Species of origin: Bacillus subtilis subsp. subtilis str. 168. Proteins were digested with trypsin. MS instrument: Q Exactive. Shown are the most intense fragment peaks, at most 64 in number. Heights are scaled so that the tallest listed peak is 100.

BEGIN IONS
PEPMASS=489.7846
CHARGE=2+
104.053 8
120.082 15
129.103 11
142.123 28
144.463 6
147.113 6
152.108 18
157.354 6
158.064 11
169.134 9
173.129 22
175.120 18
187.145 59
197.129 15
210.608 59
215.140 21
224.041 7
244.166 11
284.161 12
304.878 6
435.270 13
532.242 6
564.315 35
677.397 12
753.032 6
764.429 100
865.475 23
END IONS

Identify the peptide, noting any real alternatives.
LTSIEFIR
ID confidence: very strong, 99%

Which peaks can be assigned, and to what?
120.082 -> imm(F), 175.120 -> y_1, 187.145 -> a_2, 197.129 -> b_2-H2O, 215.140 -> b_2, 284.161 -> b_3-H2O, 435.270 -> y_3, 564.315 -> y_4, 677.397 -> y_5, 764.429 -> y_6, 865.475 -> y_7

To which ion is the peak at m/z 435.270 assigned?
Ion y_3 is the peak at m/z 435.270: the last 3 residues (FIR), charge 1+.

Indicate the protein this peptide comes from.
ATP-dependent DNA helicase RecQ (recQ, O34748), residues 119 to 126.

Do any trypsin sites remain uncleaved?
Missed cleavages: none.